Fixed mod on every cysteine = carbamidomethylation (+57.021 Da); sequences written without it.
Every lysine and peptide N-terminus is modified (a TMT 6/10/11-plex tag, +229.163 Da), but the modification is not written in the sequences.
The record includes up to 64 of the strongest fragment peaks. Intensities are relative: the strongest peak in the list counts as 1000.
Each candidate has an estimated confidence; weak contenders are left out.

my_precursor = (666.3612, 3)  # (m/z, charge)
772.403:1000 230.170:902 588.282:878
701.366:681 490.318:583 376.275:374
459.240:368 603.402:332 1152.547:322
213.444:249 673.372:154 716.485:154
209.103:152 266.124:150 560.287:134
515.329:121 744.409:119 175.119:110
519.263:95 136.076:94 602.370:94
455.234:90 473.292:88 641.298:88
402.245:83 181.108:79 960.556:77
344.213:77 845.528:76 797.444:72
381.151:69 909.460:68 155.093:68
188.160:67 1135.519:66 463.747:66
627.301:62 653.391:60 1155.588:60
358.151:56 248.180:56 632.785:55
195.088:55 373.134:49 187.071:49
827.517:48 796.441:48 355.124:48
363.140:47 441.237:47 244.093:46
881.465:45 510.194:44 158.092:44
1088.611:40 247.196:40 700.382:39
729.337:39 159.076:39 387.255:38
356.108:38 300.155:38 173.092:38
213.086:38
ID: NDEIAHQDELINK
Certainty: 0.99
Close rivals: none close
Modified residues: only the fixed ones; Elemental formula: C80[13C]8H143N21[15N]2O29; Theoretical neutral mass: 1996.0631 Da; Precursor error: -0.7 ppm; Explained intensity: 79%; Backbone bonds with an ion: 12 of 12; Measured neutral mass: 1996.062 Da; Peptide ends: one end was not made by the enzyme; Stretches of unproven order: none
Peak labels: 376.275 (y1), 490.318 (y2), 603.402 (y3), 716.485 (y4), 845.528 (y5), 960.556 (y6), 1088.611 (y7), 344.213 (b1), 459.240 (b2), 588.282 (b3), 701.366 (b4), 772.403 (b5), 909.460 (b6), 455.234 (b6^2+), 519.263 (b7^2+), 1152.547 (b8), 641.298 (b9^2+), 473.292 (y2-NH3), 827.517 (y5-H2O), 1135.519 (b8-NH3), 632.785 (b9-NH3^2+), 560.287 (a3), 673.372 (a4), 744.409 (a5), 881.465 (a6), 181.108 (int(AH-CO)), 209.103 (int(AH)), 244.093 (int(QD)), 266.124 (int(HQ)), 355.124 (int(QDE-H2O)), 373.134 (int(QDE)), 381.151 (int(HQD)), 510.194 (int(HQDE)), 230.170 (whole tag)

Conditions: Conditions of this sample: organism: Eulimnogammarus verrucosus; material: whole body; setting: lake littoral, field collected. The digesting enzyme was trypsin. MS/MS acquired on Q Exactive HF. Fragments with a clear isotope pattern were recalculated as singly charged ions.